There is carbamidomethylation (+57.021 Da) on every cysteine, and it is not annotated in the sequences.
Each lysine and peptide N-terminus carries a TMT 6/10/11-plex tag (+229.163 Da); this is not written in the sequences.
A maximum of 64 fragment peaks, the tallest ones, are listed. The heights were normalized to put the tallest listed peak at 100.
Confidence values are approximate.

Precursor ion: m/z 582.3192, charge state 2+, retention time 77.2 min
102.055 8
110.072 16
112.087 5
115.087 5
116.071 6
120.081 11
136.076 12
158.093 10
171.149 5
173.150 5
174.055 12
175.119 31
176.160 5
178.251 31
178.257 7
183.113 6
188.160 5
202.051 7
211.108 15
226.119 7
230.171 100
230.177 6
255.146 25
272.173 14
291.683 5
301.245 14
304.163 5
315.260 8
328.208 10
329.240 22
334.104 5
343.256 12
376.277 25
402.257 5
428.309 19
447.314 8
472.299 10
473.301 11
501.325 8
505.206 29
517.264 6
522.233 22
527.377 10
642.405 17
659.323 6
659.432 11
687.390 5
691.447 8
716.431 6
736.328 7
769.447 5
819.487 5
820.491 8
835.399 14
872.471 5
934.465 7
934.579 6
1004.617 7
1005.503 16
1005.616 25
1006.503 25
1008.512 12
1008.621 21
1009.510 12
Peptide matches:
  VVVDW(+31.99)ER, 90%
Modifications: dioxidation on W5; Precursor error: +4.6 ppm; Cleavages seen: 6 of 6; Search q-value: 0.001; Species: Desulfitobacterium hafniense; Precursor neutral mass: 1162.624 Da; Order not shown by the fragments: none
What each peak is: 102.055 immonium E, 112.087 immonium R-NH3, 158.093 y1-NH3, 175.119 y1, 230.171 cleaved tag, 301.245 a1, 304.163 y2, 329.240 b1, 428.309 b2, 505.206 y3-NH3, 522.233 y3, 527.377 b3, 642.405 b4, 736.328 y5, 835.399 y6

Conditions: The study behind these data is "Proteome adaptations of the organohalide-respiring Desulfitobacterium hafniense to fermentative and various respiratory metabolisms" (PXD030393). Source organism: Desulfitobacterium hafniense DCB-2. The sample: strain: DCB-2; material: cells; extract: OFF-Gel peptide fraction; fraction: 02. The peptides result from digestion with trypsin. MS instrument: Orbitrap Fusion Lumos | fragmentation: HCD.